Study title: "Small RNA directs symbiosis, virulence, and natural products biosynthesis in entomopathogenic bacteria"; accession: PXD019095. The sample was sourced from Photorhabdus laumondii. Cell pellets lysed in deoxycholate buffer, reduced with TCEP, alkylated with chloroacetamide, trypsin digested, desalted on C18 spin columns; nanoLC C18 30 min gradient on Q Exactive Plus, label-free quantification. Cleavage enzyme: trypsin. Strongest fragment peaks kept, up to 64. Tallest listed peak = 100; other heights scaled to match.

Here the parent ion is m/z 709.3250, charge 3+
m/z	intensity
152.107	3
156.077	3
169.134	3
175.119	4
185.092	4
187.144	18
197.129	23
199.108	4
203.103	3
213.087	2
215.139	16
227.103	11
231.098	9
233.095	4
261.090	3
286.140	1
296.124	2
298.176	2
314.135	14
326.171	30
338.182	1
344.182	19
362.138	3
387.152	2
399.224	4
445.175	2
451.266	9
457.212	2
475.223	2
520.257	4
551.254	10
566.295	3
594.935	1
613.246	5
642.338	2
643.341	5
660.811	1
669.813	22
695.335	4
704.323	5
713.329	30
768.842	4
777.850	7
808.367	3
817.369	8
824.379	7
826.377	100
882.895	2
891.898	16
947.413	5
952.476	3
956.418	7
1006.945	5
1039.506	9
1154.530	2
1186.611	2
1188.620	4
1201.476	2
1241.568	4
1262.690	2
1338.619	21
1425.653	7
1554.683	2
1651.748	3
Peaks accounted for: 175.119 (y1 +R), 338.182 (y2 +Y), 451.266 (y3 +L), 566.295 (y4 +D), 695.335 (y5 +E), 824.379 (y6 +E), 952.476 (y7 +K), 1039.506 (y8 +S), 520.257 (y8^2), 1154.530 (y9 +D), 1241.568 (y10 +S), 1338.619 (y11 +P), 669.813 (y11^2), 1425.653 (y12 +S), 713.329 (y12^2), 1554.683 (y13 +E), 777.850 (y13^2), 1651.748 (y14 +P), 826.377 (y14^2), 891.898 (y15^2 +M), 594.935 (y15^3), 956.418 (y16^2 +E), 1006.945 (y17^2 +T), 215.139 (b2 +LT), 344.182 (b3 +E), 475.223 (b4 +M), 660.811 (y11-18^2), 704.323 (y12-18^2), 768.842 (y13-18^2), 817.369 (y14-18^2), 882.895 (y15-18^2), 947.413 (y16-18^2), 197.129 (b2-18), 326.171 (b3-18), 457.212 (b4-18), 187.144 (a2), 185.092 (int. SP), 199.108 (int. PE-28), 203.103 (int. TE-28), 213.087 (int. TE-18), 227.103 (int. PE), 231.098 (int. TE), 233.095 (int. EM-28), 261.090 (int. EM), 296.124 (int. PES-18), 314.135 (int. PES), 362.138 (int. TEM), 387.152 (int. SPSD), 445.175 (int. MPES), 613.246 (int. PESPSD)
Candidate peptides: {"LTEMPESPSDSKEEDLYR": "99%"}
Precursor mass error: +0.5 ppm
Matched intensity: 91%
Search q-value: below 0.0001
Taxon: Photorhabdus laumondii
Stretches of unproven order: none